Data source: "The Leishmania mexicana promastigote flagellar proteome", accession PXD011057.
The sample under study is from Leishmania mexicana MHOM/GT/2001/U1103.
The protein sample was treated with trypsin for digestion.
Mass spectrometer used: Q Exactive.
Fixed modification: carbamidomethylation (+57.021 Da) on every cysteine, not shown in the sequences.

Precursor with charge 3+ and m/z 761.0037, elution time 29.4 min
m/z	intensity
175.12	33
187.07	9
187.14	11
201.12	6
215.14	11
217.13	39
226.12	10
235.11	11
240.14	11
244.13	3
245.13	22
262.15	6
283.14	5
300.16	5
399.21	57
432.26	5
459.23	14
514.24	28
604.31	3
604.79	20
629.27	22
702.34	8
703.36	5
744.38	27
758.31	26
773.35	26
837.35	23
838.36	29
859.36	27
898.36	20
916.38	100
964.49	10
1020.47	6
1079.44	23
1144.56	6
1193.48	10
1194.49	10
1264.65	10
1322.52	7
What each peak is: 175.12: y1, 245.13: y2-17, 262.15: y2, 399.21: y3, 514.24: y4, 629.27: y5, 758.31: y6, 859.36: y7, 898.36: y8-18, 916.38: y8, 1020.47: y17(2+), 1079.44: y9, 1193.48: y10, 1194.49: y10 iso1, 1322.52: y11
Best hit: GSPFVDKDLENYGTEDN[+0.9840]HSR
P(correct): 98%
Elemental formula: C96H141N27O38 | Calculated monoisotopic mass: 2279.9931 Da | Error: -1.7 ppm | Share of listed intensity explained: 57% | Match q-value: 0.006 | From protein: GIPL galf transferase (LMXM_31_3990, E9B3H7) | Organism: Leishmania mexicana | Neutral mass: 2279.989 Da | Residues the ladder does not order: G1-P3, F4-L9